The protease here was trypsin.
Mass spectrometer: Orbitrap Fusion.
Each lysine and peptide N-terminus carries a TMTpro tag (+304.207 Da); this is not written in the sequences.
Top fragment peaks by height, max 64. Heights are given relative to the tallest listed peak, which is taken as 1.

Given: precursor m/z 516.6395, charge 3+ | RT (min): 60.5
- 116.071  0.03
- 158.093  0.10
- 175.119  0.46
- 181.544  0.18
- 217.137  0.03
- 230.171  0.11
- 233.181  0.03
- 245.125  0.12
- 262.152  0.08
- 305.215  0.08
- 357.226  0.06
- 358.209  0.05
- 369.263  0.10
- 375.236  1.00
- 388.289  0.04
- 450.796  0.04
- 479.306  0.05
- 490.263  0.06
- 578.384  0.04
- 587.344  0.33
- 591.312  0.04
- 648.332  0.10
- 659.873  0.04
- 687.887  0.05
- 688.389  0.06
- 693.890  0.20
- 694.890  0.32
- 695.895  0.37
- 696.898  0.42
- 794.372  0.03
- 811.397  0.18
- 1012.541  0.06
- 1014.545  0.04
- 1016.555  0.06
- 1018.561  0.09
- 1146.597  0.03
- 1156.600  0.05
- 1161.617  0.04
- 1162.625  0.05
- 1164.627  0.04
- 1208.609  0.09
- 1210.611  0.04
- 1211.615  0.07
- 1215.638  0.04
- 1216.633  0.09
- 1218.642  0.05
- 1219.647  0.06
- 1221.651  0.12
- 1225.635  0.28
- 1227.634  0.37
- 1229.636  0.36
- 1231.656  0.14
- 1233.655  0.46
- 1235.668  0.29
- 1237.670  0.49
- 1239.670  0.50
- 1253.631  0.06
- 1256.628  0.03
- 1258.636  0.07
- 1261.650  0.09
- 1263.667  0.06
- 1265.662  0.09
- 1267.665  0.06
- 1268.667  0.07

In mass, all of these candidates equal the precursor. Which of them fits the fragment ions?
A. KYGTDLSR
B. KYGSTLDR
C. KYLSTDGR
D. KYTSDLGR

A, sequence KYGTDLSR.

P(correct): 99%
Annotation: 158.09: y1-NH3, 175.12: y1, 245.13: y2-NH3, 262.15: y2, 305.22: cleaved tag, 357.23: y3-H2O, 358.21: y3-NH3, 369.26: b1^2, 375.24: y3, 450.80: b2^2, 479.31: b3^2, 490.26: y4, 587.34: b5^2, 591.31: y5, 648.33: y6, 794.37: y7-NH3, 811.40: y7